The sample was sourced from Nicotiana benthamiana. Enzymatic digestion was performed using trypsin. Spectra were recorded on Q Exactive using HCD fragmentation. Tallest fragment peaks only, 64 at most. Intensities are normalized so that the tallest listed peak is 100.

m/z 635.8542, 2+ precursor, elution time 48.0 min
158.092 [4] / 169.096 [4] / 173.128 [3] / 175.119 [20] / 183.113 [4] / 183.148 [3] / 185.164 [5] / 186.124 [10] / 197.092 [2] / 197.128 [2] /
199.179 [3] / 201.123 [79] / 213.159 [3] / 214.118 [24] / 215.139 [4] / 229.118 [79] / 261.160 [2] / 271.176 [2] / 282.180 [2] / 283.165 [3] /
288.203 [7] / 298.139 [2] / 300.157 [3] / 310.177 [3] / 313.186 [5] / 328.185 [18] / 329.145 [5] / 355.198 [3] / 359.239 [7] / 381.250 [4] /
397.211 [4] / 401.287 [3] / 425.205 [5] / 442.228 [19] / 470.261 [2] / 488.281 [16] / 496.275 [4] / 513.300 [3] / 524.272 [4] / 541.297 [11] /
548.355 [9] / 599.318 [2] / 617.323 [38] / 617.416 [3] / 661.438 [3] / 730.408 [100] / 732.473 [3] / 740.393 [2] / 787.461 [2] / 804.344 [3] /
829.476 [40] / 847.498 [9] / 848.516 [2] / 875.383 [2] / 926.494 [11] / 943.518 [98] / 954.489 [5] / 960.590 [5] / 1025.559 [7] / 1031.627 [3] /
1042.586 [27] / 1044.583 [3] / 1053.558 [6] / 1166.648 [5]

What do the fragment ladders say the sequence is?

Since the precursor at m/z 635.8542 has charge 2+, its neutral mass is 1269.694 Da.

Starting from water plus a proton (19.018), the y series reads from the C-terminus:
y1 175.119: +156.101 = R
y2 288.203: +113.084 = L/I
y3 359.239: +71.036 = A
y4 488.281: +129.042 = E
y5 617.323: +129.042 = E
y6 730.408: +113.085 = L/I
y7 829.476: +99.068 = V
y8 943.518: +114.042 = N
y9 1042.586: +99.068 = V
Mass difference, last y ion to MH+: 228.12 = tentatively D + L/I, or E + V, order unknown

Series: b; read from: N-terminus; start: a proton (1.007):
b2 229.118: +228.111 = tentatively D + L/I, or E + V, or M + P, order unknown
b3 328.185: +99.067 = V
b4 442.228: +114.043 = N
b5 541.297: +99.069 = V

From these steps alone: {228.111}VNVLEEALR. L = Leu or Ile.

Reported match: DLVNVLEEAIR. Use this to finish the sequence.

DL accounts for the 228.111 gap (calc. 228.111).
The peptide's calculated mass is 1269.693 Da.

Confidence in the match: 99%
Fragment matches:
* 158.092 = y1-NH3
* 175.119 = y1
* 185.164 = internal LV-CO
* 186.124 = internal VN-CO
* 201.123 = a2
* 213.159 = internal LV
* 214.118 = internal VN
* 229.118 = b2
* 271.176 = y2-NH3
* 288.203 = y2
* 300.157 = y5-H2O++
* 310.177 = b3-H2O
* 313.186 = internal VNV
* 328.185 = b3
* 359.239 = y3
* 425.205 = b4-NH3
* 442.228 = b4
* 488.281 = y4
* 513.300 = a5
* 524.272 = b5-NH3
* 541.297 = b5
* 599.318 = y5-H2O
* 617.323 = y5
* 730.408 = y6
* 829.476 = y7
* 926.494 = y8-NH3
* 943.518 = y8
* 1025.559 = y9-NH3
* 1042.586 = y9